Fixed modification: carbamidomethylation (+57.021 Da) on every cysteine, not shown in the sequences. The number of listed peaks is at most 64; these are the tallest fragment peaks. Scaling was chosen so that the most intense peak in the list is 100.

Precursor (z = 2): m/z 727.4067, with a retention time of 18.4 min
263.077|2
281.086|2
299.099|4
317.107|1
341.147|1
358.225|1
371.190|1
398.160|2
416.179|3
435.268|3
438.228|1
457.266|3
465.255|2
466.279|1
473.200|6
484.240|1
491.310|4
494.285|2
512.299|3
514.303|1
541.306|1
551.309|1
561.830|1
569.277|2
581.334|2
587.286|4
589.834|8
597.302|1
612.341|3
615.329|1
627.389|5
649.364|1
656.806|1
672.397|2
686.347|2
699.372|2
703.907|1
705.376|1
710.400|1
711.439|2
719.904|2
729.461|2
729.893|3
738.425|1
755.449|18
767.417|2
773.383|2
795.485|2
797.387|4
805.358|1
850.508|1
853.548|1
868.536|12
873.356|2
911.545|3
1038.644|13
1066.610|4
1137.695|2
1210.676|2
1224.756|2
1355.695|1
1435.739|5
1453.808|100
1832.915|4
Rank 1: (fo)-NSSVGLIQLNRPK
Confidence: 0.85
Modifications: formylation on the N-terminus
Formula: C62H108N20O20
Theoretical neutral mass: 1452.8049 Da
Error: -4.1 ppm
Matched intensity: 64%
Cleavages seen: 9 of 12
Observed mass: 1452.799 Da
Peak identities: b3-18 (299.099), b3 (317.107), b4-18 (398.160), b4 (416.179), b5 (473.200), y8^2 (491.310), y4 (514.303), y5 (627.389), b7 (699.372), y6-17 (738.425), y6 (755.449), y7 (868.536), y9 (1038.644), y10 (1137.695), b11 (1210.676), y11 (1224.756), precursor (1453.808)

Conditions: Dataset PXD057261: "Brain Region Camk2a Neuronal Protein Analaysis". This one is from Mus musculus. Camk2a+ excitatory neurons in mice were labelled in vivo with a cell-type-specific BONCAT tool (mutant PheRS expressed under Camk2a-Cre), brain regions were dissected, and labelled nascent proteins were enriched and analysed by LC-MS. These runs compare cortex from a BONCAT transgenic mouse with a wild-type background control to identify labelled neuronal proteins. Brain tissue sonicated in urea/SDS lysis buffer, lipid and nucleic acid removal, pre-clearing, enrichment of azide-labelled proteins on DBCO agarose beads, digestion, desalting; nanoElute C18 25 cm, 32 min gradient, timsTOF Pro DDA-PASEF. Proteins were proteolysed with trypsin. Mass spectrometer used: timsTOF Pro.